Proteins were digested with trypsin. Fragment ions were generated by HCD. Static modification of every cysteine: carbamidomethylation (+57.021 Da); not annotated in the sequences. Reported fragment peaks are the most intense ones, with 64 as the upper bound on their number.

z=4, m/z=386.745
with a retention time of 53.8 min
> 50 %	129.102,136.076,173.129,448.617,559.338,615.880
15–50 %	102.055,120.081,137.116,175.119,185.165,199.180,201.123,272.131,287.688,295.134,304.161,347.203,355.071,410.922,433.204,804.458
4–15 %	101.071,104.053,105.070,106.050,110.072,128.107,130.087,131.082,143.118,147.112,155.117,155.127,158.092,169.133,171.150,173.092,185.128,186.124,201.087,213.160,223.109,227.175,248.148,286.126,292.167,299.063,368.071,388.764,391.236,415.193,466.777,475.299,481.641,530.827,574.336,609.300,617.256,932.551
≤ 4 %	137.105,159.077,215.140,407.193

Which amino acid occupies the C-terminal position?
R (arginine).

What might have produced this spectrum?
TVILGKKTEVKATR (confidence 99%)

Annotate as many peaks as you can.
| m/z | ion |
|---|---|
| 173.129 | a2 |
| 559.338 | y10(2+) |
| 448.617 | y12(3+) |
| 615.880 | y11(2+) |
| 410.922 | y11(3+) |
| 199.180 | IL-28 internal |
| 201.123 | b2 |
| 347.203 | y3 |
| 185.165 | VI-28 internal |
| 175.119 | y1 |
| 102.055 | imm(E) |
| 804.458 | y7 |
| 287.688 | y5(2+) |
| 481.641 | y13(3+) |
| 466.777 | y8(2+) |
| 173.092 | AT internal |
| 475.299 | y4 |
| 186.124 | GK internal |
| 530.827 | y9(2+) |
| 227.175 | IL internal |
| 213.160 | VI internal |
| 932.551 | y8 |
| 158.092 | y1-17 |

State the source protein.
Synemin (SYNM, O15061), residues 493 to 506.

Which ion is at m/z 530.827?
Peak m/z 530.827 -> y9(2+): the last 9 residues (KKTEVKATR), charge 2+.

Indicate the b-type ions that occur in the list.
b2.

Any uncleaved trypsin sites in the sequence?
3, located after K6, K7 and K11.